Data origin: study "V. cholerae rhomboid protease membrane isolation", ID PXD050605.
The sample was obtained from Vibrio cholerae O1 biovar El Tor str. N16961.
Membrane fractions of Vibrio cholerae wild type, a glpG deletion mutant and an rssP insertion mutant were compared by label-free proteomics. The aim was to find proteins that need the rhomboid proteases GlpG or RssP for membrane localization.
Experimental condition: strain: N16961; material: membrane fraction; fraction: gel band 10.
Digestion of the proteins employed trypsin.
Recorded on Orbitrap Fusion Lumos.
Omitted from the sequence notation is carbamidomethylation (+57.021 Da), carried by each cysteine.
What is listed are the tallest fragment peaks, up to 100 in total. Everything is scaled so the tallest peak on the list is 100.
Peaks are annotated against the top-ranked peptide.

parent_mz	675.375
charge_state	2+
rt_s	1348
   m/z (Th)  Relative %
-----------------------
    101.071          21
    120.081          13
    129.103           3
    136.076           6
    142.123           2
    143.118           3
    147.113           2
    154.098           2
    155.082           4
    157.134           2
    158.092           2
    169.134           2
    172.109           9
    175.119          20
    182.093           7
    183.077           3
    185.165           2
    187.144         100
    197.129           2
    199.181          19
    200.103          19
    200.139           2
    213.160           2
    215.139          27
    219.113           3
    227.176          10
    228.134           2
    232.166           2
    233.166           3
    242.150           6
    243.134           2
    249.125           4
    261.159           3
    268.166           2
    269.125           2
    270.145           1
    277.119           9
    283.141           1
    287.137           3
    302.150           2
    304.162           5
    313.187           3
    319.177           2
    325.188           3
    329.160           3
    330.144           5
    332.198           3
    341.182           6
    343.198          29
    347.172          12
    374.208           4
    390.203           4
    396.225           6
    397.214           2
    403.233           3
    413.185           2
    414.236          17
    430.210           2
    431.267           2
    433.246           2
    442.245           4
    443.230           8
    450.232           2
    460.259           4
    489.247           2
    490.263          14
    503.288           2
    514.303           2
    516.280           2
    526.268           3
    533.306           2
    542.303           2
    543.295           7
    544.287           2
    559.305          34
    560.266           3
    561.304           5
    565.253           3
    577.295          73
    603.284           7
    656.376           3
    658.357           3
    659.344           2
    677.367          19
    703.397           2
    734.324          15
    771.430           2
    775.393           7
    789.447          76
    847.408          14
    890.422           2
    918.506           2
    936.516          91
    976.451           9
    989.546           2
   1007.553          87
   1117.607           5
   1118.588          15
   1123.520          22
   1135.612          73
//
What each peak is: 175.12 is y1 +R; 304.16 is y2 +E; 403.23 is y3 +V; 490.26 is y4 +S; 577.30 is y5 +S; 789.45 is y7 +LV; 936.52 is y8 +F; 1007.55 is y9 +A; 1135.61 is y10 +Q; 215.14 is b2 +TI; 343.20 is b3 +Q; 414.24 is b4 +A; 561.30 is b5 +F; 158.09 is y1-NH3; 287.14 is y2-NH3; 560.27 is y5-NH3; 658.36 is y6-H2O; 771.43 is y7-H2O; 918.51 is y8-H2O; 989.55 is y9-H2O; 1117.61 is y10-H2O; 1118.59 is y10-NH3; 559.31 is y10-H2O++; 197.13 is b2-H2O; 325.19 is b3-H2O; 396.23 is b4-H2O; 543.30 is b5-H2O; 656.38 is b6-H2O; 187.14 is a2; 533.31 is a5; 172.11 is int(QA-CO); 185.17 is int(LV-CO); 200.10 is int(QA); 213.16 is int(LV); 219.11 is int(AF); 233.17 is int(FL-CO); 242.15 is int(IQ); 261.16 is int(FL); 313.19 is int(IQA); 332.20 is int(AFL); 347.17 is int(QAF); 431.27 is int(AFLV); 460.26 is int(IQAF); 101.07 is Imm-Q; 120.08 is Imm-F
Likeliest peptide: TIQAFLVSSVER (0.99)
Mods: none
Formula: C60H100N16O19
Calculated monoisotopic mass: 1348.7351 Da
Intensity explained: 76%
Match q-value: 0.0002
Protein match: Chemotaxis protein CheV (VC_2202, Q9KQ05)
Residues: 100-111
Observed mass: 1348.735 Da
Order not fixed by the main ion series: T1-I2, L6-V7